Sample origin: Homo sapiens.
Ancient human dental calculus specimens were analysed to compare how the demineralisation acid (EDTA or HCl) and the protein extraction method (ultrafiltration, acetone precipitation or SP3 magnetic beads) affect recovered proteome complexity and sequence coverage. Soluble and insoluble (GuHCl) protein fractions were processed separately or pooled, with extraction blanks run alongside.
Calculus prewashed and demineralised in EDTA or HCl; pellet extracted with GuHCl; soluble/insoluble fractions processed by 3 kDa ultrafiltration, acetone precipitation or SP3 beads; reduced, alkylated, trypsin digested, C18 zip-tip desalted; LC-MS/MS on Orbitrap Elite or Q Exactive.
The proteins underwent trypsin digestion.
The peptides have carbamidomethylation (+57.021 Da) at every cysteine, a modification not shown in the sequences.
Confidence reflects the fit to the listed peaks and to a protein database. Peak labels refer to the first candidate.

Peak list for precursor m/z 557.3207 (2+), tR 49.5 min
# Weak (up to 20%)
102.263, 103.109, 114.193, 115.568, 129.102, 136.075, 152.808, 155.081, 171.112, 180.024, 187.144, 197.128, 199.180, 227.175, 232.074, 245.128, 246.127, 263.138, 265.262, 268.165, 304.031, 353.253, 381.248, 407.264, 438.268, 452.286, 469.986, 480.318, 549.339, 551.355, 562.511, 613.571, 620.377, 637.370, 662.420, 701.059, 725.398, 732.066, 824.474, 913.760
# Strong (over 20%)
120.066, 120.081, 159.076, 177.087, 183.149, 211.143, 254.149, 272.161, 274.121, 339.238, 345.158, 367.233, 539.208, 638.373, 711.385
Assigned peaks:
| m/z | ion |
|---|---|
| 159.076 | y2-H2O |
| 120.066 | y1 |
| 345.158 | int. LAC |
| 367.233 | b4 |
| 254.149 | b3 |
| 177.087 | y2 |
| 339.238 | a4 |
| 272.161 | y3-H2O |
| 711.385 | b7 |
| 268.165 | int. GPL |
| 381.248 | int. GPLL |
| 824.474 | b8 |
| 480.318 | b5 |
| 551.355 | b6 |
| 129.102 | a2 |
Proposed peptide: VGPLLACIIGT
Reliability: 0.99
Other contenders: none
Molecular formula: C50H88N12O14S | Calculated mass: 1112.6264 Da | Precursor error: +0.4 ppm | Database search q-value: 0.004 | Neutral mass: 1112.627 Da | Specificity: one end was not made by the enzyme | Residues the ladder does not order: V1-P3